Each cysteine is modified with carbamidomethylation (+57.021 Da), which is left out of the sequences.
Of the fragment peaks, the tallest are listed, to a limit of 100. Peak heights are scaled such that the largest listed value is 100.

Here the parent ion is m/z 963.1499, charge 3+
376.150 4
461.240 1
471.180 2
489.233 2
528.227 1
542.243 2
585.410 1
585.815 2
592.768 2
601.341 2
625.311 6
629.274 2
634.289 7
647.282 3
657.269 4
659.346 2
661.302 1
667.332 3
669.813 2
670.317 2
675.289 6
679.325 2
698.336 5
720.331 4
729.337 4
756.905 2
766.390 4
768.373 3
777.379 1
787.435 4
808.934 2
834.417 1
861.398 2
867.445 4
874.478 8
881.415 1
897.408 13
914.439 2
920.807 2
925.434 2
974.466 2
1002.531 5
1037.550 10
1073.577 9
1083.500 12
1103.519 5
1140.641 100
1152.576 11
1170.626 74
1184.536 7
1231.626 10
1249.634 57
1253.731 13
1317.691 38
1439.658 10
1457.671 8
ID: RPEGQEAEWTTATIFPAQSSVAANVAR - very likely
Precursor mass error: +0.6 ppm
Bonds covered: 12 of 26
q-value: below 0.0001
Source protein: Fusaric acid resistance-like protein (BN1205_032610, V4Z9B7)
Protein positions: 16-42
Protein's organism: Toxoplasma gondii
Precursor neutral mass: 2886.428 Da
Assignments: 601.341 = y6, 787.435 = y8, 874.478 = y9, 1002.531 = y10, 1073.577 = y11, 1170.626 = y12, 585.815 = y12^2, 1317.691 = y13, 659.346 = y13^2, 768.373 = b7, 897.408 = b8, 1083.500 = b9, 542.243 = b9^2, 1184.536 = b10, 592.768 = b10^2, 1457.671 = b13, 729.337 = b13^2, 679.325 = b6-H2O, 634.289 = b11-H2O^2, 669.813 = b12-H2O^2, 1439.658 = b13-H2O, 720.331 = b13-H2O^2, 777.379 = b14-NH3^2, 670.317 = b12-H2O^2 13C

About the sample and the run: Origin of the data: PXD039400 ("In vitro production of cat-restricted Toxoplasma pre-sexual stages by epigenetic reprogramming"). The study's record names Homo sapiens and Toxoplasma gondii RH. The sample: strain: RH AP2XII-1 mAID / AP2XI-2 mAID; material: infected human foreskin fibroblast cells; genotype: AP2XII-1 and AP2XI-2 conditional double knockdown (auxin-inducible degron); treatment: indole-3-acetic acid (AP2 depletion); time: 48 h; medium: DMEM with 10% fetal bovine serum. Enzymatic digestion was performed using trypsin. Instrument used: Q Exactive HF.